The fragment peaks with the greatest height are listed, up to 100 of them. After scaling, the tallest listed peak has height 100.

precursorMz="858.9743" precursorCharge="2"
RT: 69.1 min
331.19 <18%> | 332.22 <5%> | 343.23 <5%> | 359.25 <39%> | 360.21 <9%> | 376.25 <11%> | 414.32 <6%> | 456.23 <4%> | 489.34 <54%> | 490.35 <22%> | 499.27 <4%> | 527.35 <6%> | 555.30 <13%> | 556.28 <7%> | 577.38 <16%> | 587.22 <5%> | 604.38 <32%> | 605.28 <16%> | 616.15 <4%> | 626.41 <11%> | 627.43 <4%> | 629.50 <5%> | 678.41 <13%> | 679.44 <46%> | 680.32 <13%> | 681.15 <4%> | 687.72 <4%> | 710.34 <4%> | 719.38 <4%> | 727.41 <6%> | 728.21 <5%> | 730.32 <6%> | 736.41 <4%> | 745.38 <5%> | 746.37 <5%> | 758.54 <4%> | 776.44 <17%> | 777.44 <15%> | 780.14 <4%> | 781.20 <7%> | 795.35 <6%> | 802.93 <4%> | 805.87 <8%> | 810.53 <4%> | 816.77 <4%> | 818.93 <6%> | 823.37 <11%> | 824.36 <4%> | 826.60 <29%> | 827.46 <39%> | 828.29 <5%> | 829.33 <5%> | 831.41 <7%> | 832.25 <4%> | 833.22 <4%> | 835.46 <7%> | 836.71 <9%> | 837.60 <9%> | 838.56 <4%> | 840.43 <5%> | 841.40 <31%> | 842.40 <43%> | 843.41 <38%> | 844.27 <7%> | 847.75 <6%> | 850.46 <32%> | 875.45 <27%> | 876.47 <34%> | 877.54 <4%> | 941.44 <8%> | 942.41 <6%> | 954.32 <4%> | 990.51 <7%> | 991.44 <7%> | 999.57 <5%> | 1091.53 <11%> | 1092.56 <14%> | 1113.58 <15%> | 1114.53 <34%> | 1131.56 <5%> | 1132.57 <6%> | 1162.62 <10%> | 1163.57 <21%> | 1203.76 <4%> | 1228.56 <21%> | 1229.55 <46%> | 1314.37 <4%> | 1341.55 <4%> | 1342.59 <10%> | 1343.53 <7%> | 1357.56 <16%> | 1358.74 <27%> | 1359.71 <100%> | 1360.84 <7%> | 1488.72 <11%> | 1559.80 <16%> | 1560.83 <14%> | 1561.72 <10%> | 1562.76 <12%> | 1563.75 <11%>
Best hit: [TMT6plex]-EPVATDVGDDLK[TMT6plex]
Match confidence: confident, 99%
Other candidates: -
Modified residues: a TMT 6/10/11-plex tag on the N-terminus and a TMT 6/10/11-plex tag on K12
Theoretical neutral mass: 1715.9347 Da
Mass error: -0.4 ppm
Matched intensity: 33%
Bonds covered: 11 of 11
Protein: Spermatogenesis-associated protein 2 (SPATA2, Q9UM82)
Protein positions: 277-288
Protein's organism: Homo sapiens
Neutral mass: 1715.934 Da
Stretches of unproven order: none
Assigned peaks:
| m/z | ion |
|---|---|
| 489.34 | y2 |
| 842.40 | b6 |
| 359.25 | b1 |
| 604.38 | y3 |
| 1358.74 | y11 |
| 875.45 | y6 |
| 490.35 | y2 M+1 |
| 1228.56 | b10 |
| 331.19 | a1 |
| 776.44 | y5 |
| 605.28 | y3 M+1 |
| 1113.58 | b9 |
| 555.30 | b3 |
| 376.25 | y1 |
| 626.41 | b4 |
| 1091.53 | y8 |
| 1162.62 | y9 |
| 360.21 | b1 M+1 |
| 941.44 | b7 |
| 990.51 | y7 |
| 527.35 | a3 |
| 727.41 | b5 |
| 456.23 | b2 |
| 719.38 | y4 |
| 627.43 | b4 M+1 |

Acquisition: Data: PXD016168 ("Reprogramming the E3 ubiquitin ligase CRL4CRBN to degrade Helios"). The sample was taken from Homo sapiens. Conditions of this sample: run type: fraction series; strain: Jurkat; material: cells; health: T-cell acute lymphoblastic leukemia cell line; time: 4 hours; tmt channels: vehicle (DMSO) x3, ALV1 1 µM, ALV2 1 µM; fraction: 4. The proteins underwent trypsin digestion. MS2 spectra: CID, acquired on Orbitrap Fusion Lumos. Fragment tolerance: 0.5 m/z.